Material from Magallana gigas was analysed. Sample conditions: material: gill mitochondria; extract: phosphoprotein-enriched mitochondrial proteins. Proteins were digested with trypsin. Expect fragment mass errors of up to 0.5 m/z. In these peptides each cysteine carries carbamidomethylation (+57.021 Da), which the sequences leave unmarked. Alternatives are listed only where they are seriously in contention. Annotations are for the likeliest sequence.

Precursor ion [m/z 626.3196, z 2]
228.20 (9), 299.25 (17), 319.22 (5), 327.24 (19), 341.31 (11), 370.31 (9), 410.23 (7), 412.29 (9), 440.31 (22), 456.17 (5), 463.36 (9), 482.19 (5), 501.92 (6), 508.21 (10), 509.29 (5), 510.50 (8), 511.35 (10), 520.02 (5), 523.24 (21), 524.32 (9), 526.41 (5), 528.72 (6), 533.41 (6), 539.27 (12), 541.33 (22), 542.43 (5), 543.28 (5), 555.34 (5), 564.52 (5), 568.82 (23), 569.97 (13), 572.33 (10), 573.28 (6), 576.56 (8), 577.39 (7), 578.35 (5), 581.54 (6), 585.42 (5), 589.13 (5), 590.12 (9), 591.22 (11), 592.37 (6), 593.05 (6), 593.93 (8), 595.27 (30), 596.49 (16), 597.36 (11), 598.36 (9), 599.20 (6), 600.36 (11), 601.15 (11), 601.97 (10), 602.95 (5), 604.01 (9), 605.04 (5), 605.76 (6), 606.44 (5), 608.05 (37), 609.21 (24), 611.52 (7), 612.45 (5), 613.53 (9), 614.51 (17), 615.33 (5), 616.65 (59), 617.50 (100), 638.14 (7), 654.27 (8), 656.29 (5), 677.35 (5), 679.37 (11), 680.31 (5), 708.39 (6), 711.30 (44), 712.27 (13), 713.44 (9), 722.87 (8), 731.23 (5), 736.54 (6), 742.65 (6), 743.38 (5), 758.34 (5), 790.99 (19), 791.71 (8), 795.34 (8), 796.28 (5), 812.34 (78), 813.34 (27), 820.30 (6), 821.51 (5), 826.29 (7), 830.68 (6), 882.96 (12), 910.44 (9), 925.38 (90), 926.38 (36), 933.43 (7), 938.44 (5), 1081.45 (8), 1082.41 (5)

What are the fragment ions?
228.20 b3, 299.25 a4, 319.22 y3, 327.24 b4, 412.29 a5, 440.31 b5, 463.36 y9²⁺, 482.19 y4, 523.24 b6-H2O, 524.32 b6-H2O iso1, 539.27 y5, 541.33 b6, 542.43 b6 iso1, 617.50 parent-H2O²⁺, 654.27 y6, 711.30 y7, 712.27 y7 iso1, 795.34 y8-NH3, 796.28 y8-NH3 iso1, 812.34 y8, 813.34 y8 iso1, 925.38 y9, 926.38 y9 iso1, 933.43 b10, 1081.45 y11, 1082.41 y11 iso1

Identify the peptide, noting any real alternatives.
VAGVITGDGYGSR
Reliability: 0.99